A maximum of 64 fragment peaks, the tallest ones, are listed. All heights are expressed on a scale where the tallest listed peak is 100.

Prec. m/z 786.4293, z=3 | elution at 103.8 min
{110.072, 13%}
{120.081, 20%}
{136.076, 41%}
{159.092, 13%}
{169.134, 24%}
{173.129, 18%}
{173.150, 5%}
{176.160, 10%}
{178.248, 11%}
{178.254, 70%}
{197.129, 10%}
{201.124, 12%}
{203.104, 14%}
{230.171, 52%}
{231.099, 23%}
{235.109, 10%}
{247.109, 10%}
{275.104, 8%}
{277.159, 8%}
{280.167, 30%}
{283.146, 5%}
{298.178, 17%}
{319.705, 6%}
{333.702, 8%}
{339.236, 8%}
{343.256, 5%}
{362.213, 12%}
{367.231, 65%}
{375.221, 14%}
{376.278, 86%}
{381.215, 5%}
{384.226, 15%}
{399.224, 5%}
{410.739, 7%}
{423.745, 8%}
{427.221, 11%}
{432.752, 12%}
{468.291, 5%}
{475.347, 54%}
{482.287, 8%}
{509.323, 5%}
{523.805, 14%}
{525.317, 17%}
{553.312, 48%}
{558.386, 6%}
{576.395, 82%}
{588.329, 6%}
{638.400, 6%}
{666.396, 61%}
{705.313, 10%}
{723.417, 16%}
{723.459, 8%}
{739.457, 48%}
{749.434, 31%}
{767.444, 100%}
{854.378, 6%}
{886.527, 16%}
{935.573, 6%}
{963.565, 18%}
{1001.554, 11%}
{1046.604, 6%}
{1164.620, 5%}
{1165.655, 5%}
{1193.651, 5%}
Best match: [+229.1629]-HWLTPVTEYDFYTVK[+229.1629] 0.99
Formula: C108[13C]8H167N21[15N]2O29 | Monoisotopic mass: 2356.2509 Da | Precursor mass error: +6.4 ppm | Explained intensity: 84% | Cleavages seen: 13 of 14 | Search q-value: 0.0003 | Protein match: Phenylalanine--tRNA ligase beta subunit (pheT, B8G0L9) | Protein's organism: Desulfitobacterium hafniense | Order not shown by the fragments: T7-E8
Fragment assignments: y1+ = 376.28; y2+ = 475.35; y3+ = 576.40; y4+ = 739.46; y5+ = 886.53; y6+ = 1001.55; y7+ = 1164.62; b1+ = 367.23; b2+ = 553.31; b2++ = 277.16; b3+ = 666.40; b3++ = 333.70; b4+ = 767.44; b4++ = 384.23; b5++ = 432.75; b6+ = 963.57; b6++ = 482.29; b8+ = 1193.65; y3-H2O+ = 558.39; b4-H2O+ = 749.43; b4-H2O++ = 375.22; b5-H2O++ = 423.75; b7-H2O+ = 1046.60; b7-H2O++ = 523.81; b8-H2O++ = 588.33; a1+ = 339.24; a2+ = 525.32; a3+ = 638.40; a6+ = 935.57; a8+ = 1165.66; int(PV-CO) = 169.13; int(VT-CO) = 173.13; int(PV) = 197.13; int(VT) = 201.12; int(TE-CO) = 203.10; int(TE) = 231.10; int(TPV-H2O) = 280.17; int(TPV) = 298.18; int(TPVT) = 399.22; int(PVTE) = 427.22; int(PVTEYD) = 705.31; imm. H = 110.07; imm. F = 120.08; imm. Y = 136.08; imm. W = 159.09; intact tag = 230.17

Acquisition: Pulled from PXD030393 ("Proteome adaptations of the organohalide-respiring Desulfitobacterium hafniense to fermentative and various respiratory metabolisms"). The biological source of the sample is Desulfitobacterium hafniense DCB-2. Experimental condition: strain: DCB-2; material: cells; extract: OFF-Gel peptide fraction; fraction: 05. Protease for the digest: trypsin. Spectra were recorded on Orbitrap Fusion Lumos using HCD fragmentation.